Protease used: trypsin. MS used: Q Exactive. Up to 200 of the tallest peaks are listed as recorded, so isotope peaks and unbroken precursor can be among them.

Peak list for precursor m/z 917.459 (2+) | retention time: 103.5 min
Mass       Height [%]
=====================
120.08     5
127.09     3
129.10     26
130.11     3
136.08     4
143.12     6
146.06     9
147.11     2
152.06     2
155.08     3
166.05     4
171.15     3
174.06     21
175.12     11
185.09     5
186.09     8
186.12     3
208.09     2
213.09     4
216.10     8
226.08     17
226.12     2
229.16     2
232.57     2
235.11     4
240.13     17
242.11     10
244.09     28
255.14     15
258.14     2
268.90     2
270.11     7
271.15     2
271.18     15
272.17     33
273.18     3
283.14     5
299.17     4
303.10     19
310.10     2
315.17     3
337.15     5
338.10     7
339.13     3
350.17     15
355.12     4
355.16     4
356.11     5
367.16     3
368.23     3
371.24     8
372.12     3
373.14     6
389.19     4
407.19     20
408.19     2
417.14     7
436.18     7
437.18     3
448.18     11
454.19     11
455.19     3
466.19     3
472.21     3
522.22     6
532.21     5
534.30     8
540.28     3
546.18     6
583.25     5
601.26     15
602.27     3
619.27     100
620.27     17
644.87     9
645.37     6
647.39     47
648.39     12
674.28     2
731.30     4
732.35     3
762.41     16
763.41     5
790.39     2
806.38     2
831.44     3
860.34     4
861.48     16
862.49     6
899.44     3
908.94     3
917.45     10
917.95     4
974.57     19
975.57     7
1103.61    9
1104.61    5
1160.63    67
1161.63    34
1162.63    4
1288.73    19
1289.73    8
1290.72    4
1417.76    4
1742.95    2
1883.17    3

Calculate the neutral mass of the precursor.
First m/z − 1.00728, then × 2: 1832.903 Da.

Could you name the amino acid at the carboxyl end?
R = arginine.

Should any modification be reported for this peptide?
Yes. Mods: acetylation on the N-terminus.

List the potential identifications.
[Acetyl]-MENEKGEIVDLYVPR
Probability: 99%

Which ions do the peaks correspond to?
imm Y = 136.08, a(1) = 146.06, b(1) = 174.06, y(1) = 175.12, int KG = 186.12, int EN-CO = 216.10, int EN-H2O = 226.08, int EN = 244.09, y(2)-NH3 = 255.14, y(2) = 272.17, y(2) M+1 = 273.18, b(2) = 303.10, int EKG = 315.17, int ENE-H2O = 355.12, y(3) = 371.24, int ENE = 373.14, b(3) = 417.14, y(4) = 534.30, b(4) = 546.18, y(11)²⁺ = 644.87, y(11)²⁺ M+1 = 645.37, y(5) = 647.39, y(5) M+1 = 648.39, b(5) = 674.28, b(6) = 731.30, b(12)²⁺ = 732.35, y(6) = 762.41, y(6) M+1 = 763.41, b(7) = 860.34, y(7) = 861.48, y(7) M+1 = 862.49, prec-NH3²⁺ = 908.94, prec²⁺ = 917.45, prec²⁺ M+1 = 917.95, y(8) = 974.57, y(8) M+1 = 975.57, y(9) = 1103.61, y(10) = 1160.63, y(10) M+1 = 1161.63, y(10) M+2 = 1162.63, y(11) = 1288.73, y(11) M+1 = 1289.73, y(11) M+2 = 1290.72, y(12) = 1417.76